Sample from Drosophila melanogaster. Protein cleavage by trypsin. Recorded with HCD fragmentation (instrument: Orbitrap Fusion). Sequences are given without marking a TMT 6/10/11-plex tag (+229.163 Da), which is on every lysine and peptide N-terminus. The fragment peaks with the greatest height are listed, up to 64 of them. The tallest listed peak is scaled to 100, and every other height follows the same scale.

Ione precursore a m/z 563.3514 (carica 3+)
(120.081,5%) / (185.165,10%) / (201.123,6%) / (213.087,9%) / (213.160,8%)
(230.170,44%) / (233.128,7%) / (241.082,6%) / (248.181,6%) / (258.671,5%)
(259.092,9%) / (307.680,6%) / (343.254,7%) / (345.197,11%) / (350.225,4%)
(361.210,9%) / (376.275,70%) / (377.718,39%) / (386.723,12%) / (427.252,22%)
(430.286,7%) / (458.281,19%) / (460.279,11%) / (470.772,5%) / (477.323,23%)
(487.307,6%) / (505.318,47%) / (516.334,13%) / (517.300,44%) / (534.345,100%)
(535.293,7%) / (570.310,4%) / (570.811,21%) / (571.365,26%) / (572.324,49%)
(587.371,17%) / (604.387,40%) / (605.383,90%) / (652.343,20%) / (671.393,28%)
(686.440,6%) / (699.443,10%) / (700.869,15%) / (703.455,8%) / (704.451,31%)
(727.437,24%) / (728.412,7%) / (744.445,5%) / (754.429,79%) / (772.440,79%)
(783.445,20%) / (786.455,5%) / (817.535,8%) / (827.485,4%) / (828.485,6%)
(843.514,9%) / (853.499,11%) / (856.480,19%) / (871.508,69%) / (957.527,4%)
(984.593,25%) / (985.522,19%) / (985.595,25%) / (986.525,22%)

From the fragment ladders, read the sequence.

For precursor m/z 563.3514 and charge 3+: neutral mass 1687.032 Da.

The y ladder begins at 19.018 (water plus a proton) and is read from the C-terminus:
y1 376.275: +357.257 = K(+229.16)
y2 477.323: +101.048 = T
y3 534.345: +57.022 = G
y4 605.383: +71.038 = A
y5 704.451: +99.068 = V
y6 817.535: +113.084 = L/I
Going from the last y ion to the whole peptide (MH+): 870.50 = a gap, left open

For the b series, read from the N-terminus and start from a proton (1.007):
b1 343.254: +342.247 = L/I with the terminal +229.16
b 572.324: +229.070 = a gap that may be D + N (this step gives no order)
b 671.393: +99.069 = V
b 772.440: +101.047 = T
b 871.508: +99.068 = V
b 984.593: +113.085 = L/I

Sequence with mass gaps: L<229.070>VTVLVAGTK. L is written for L/I.

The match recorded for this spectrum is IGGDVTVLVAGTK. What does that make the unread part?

GGD weighs 229.070, for the gap of 229.070.
The whole peptide comes to 1687.029 Da, against 1687.032 measured.

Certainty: near certain
Labelled peaks:
  376.275 y1
  477.323 y2
  534.345 y3
  605.383 y4
  704.451 y5
  817.535 y6
  343.254 b1
  572.324 b4
  671.393 b5
  772.440 b6
  871.508 b7
  984.593 b8
  516.334 y3-H2O
  258.671 y3-H2O²⁺
  587.371 y4-H2O
  686.440 y5-H2O
  754.429 b6-H2O
  853.499 b7-H2O
  744.445 a6
  843.514 a7
  185.165 int. VL-CO
  201.123 int. VT
  213.160 int. VL
  230.170 intact tag
  985.595 b8 iso1